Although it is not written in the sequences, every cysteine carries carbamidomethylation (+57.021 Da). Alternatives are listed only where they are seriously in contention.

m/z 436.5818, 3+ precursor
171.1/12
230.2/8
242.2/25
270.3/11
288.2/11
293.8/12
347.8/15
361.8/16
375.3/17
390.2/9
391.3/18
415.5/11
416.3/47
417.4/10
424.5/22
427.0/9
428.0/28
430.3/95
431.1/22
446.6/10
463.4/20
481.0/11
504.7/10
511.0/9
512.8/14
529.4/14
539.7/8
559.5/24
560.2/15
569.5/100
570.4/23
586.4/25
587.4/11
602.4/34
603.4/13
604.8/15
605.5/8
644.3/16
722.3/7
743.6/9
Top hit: TKLSEYGLQLR, 0.99
Formula: C58H98N16O18 | Mass error: -0.7 ppm | Bonds covered: 7 of 10 | From protein: Small ribosomal subunit protein uS4 (rpsD, A0AAC9QTD9) | Location: 49-59 | Species: Eubacterium limosum | Precursor neutral mass: 1306.724 Da | Order not fixed by the main ion series: T1-K2, L3-S4, L10-R11
Peak annotations:
  430.3 b4
  416.3 y3
  586.4 y5
  375.3 y6++
  361.8 b6++
  529.4 y4
  293.8 y5++
  587.4 y5 13C
  270.3 y2-H2O
  288.2 y2
  417.4 y3 13C
  511.0 b9++
  390.2 b7++
  230.2 b2
  722.3 b6

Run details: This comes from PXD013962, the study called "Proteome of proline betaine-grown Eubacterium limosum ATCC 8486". The sample material stems from Eubacterium limosum. Sample details: strain: ATCC 8486; material: cells; medium: defined medium with 50 mM proline betaine; treatment: growth substrate proline betaine. Digest: trypsin. Instrument | Orbitrap Fusion. Fragment tolerance: 0.5 m/z.